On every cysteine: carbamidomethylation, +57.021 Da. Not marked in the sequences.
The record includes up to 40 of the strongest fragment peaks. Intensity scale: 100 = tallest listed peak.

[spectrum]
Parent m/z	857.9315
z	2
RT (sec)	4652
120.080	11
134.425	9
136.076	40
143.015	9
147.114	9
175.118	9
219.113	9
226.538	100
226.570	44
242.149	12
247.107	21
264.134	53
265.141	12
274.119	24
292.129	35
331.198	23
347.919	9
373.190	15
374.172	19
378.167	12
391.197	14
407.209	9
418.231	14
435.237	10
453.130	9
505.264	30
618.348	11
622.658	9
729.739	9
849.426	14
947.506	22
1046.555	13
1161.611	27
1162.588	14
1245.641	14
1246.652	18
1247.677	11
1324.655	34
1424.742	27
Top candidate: QYVYDVTDLISSPSK
Estimated confidence: firm
PTMs: none; Molecular formula: C77H119N17O27; Precursor error: +1.3 ppm; Intensity explained: 50%; Cleavages seen: 9 of 14; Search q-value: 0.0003; Protein match: Beta-mannosidase A (FOMPIDRAFT_63334, S8F5T1); Residues: 118-132; Measured neutral mass: 1713.848 Da; Stretches of unproven order: Q1-Y2, D5-V6, T7-L9, P13-S14
Ions assigned: imm Y 136.076, y1+ 147.114, a2+ 264.134, b2-H2O+ 274.119, b2+ 292.129, y3+ 331.198, b3-H2O+ 373.190, b3-NH3+ 374.172, int. VYD 378.167, b3+ 391.197, y4+ 418.231, y5+ 505.264, y6+ 618.348, parent-NH3++ 849.426, y9+ 947.506, y11+ 1161.611, y12+ 1324.655

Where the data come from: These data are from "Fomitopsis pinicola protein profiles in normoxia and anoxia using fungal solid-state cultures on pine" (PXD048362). In terms of species, the sample is from Fomitopsis pinicola. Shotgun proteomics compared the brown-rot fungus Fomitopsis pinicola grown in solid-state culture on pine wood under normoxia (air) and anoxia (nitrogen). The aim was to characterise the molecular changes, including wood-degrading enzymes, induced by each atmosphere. Digestion: trypsin. Spectra were acquired on Orbitrap Exploris 480.